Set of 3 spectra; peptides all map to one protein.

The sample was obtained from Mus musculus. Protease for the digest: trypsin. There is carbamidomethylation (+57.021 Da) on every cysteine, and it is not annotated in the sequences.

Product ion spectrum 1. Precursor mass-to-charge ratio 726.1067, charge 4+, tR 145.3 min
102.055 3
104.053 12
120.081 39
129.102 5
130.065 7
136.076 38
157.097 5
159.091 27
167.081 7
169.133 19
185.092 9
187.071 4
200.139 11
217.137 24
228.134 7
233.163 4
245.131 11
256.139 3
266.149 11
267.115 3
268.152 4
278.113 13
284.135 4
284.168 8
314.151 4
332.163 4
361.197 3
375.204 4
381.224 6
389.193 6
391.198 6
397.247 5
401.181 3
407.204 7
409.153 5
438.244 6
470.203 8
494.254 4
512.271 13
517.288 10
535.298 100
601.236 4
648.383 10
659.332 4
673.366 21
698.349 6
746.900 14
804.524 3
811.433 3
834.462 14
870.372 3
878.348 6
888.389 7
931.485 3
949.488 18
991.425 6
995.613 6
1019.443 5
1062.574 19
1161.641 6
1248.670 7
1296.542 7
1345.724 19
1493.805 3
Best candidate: IMSSPWGEMYNIFPSVLDWIPGPHK, probability 0.99
Assigned peaks: 102.055 imm. E, 104.053 imm. M, 120.081 imm. F, 129.102 y1-H2O, 136.076 imm. Y, 157.097 internal SP-CO, 159.091 imm. W, 167.081 internal SP-H2O, 185.092 internal SP, 187.071 internal GE, 200.139 internal NI-CO, 217.137 a2, 228.134 internal NI, 245.131 b2, 268.152 y5++, 278.113 internal YN, 284.168 y2, 314.151 b3-H2O, 332.163 b3, 375.204 internal NIF, 381.224 y3, 389.193 internal PGPH, 391.198 internal YNI, 397.247 internal PSVL, 401.181 b4-H2O, 409.153 internal MYN, 438.244 y4, 470.203 internal PWGE, 512.271 internal PSVLD, 535.298 y5, 648.383 y6, 673.366 y12++, 698.349 internal PSVLDW, 746.900 y13++, 834.462 y7, 870.372 b8-H2O, 888.389 b8, 931.485 y8-H2O, 949.488 y8, 1062.574 y9, 1161.641 y10, 1248.670 y11, 1296.542 b11, 1345.724 y12

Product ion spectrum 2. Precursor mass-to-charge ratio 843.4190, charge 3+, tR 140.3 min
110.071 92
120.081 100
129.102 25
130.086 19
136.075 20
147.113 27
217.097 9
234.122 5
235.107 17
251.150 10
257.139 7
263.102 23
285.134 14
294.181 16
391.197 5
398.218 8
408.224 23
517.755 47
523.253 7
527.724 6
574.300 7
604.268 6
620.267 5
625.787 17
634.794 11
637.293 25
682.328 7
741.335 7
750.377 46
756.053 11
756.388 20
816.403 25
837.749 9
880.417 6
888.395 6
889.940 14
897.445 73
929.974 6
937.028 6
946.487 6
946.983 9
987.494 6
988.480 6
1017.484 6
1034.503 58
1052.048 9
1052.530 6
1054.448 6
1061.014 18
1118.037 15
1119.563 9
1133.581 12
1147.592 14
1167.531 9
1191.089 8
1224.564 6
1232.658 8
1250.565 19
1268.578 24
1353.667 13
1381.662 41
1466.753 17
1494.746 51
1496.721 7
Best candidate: FDYDDERLLTIIHFINDNFK, probability 0.99
Assigned peaks: 110.071 imm. H, 120.081 imm. F, 129.102 y1-H2O, 130.086 y1-NH3, 136.075 imm. Y, 147.113 y1, 235.107 a2, 251.150 internal IH, 257.139 internal HF-CO, 263.102 b2, 285.134 internal HF, 294.181 y2, 391.197 y3-NH3, 398.218 internal IHF, 408.224 y3, 517.755 y8++, 523.253 y4, 527.724 b8++, 574.300 y9++, 620.267 y5-NH3, 625.787 b10-H2O++, 634.794 b10++, 637.293 y5, 682.328 b11-H2O++, 750.377 y6, 756.053 y18+++, 756.388 y18+++ isotope, 816.403 b13++, 837.749 prec-NH3+++, 880.417 y7-NH3, 889.940 b14++, 897.445 y7, 946.487 b15++, 946.983 b15++ isotope, 1017.484 y8-NH3, 1034.503 y8, 1052.048 y17++, 1054.448 b8, 1061.014 b17++, 1118.037 b18++, 1133.581 y18++, 1147.592 y9, 1167.531 b9, 1191.089 y19++, 1250.565 b10-H2O, 1268.578 b10, 1353.667 a11, 1381.662 b11, 1466.753 a12, 1494.746 b12

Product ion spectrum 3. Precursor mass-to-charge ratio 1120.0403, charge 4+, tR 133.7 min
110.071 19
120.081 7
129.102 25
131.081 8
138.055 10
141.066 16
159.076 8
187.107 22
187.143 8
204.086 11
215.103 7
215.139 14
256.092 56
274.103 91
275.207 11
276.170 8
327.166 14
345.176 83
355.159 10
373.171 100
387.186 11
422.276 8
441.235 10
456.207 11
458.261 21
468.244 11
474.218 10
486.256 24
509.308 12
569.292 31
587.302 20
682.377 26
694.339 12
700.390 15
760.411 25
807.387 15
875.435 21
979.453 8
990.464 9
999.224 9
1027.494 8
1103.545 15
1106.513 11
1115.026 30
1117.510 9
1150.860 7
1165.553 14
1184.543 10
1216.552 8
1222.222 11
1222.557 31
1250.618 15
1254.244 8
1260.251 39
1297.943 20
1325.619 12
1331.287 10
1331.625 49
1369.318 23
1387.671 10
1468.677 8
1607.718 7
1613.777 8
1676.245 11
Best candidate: GTDVITLLNTVHYDSDQFKTPQEFNPEHFLDDNHSFKK, probability 0.99
Assigned peaks: 110.071 imm. H, 120.081 imm. F, 129.102 y1-H2O, 131.081 a2, 141.066 b2-H2O, 159.076 b2, 187.107 internal DV-CO, 187.143 internal IT-CO, 215.103 internal DV, 215.139 internal IT, 256.092 b3-H2O, 274.103 b3, 275.207 y2, 276.170 internal FK, 327.166 internal TPQ, 345.176 a4, 355.159 b4-H2O, 373.171 b4, 422.276 y3, 456.207 internal TPQE, 458.261 a5, 468.244 b5-H2O, 486.256 b5, 509.308 y4, 569.292 b6-H2O, 587.302 b6, 682.377 b7-H2O, 694.339 y11++, 700.390 b7, 760.411 y6, 807.387 y13++, 875.435 y7, 990.464 y8, 1103.545 y9, 1106.513 y18-NH3++, 1115.026 y18++, 1117.510 y27+++, 1165.553 y19++, 1222.222 y30+++, 1222.557 y30+++ isotope, 1250.618 y10, 1331.287 y33+++, 1387.671 y11, 1613.777 y13

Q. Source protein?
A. Cytochrome P450 2F2 (Cyp2f2, P33267).

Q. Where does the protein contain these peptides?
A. FDYDDERLLTIIHFINDNFK (188-207), IMSSPWGEMYNIFPSVLDWIPGPHK (208-232), GTDVITLLNTVHYDSDQFKTPQEFNPEHFLDDNHSFKK (385-422).

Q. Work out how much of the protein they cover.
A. Coverage 17% (83/491 residues).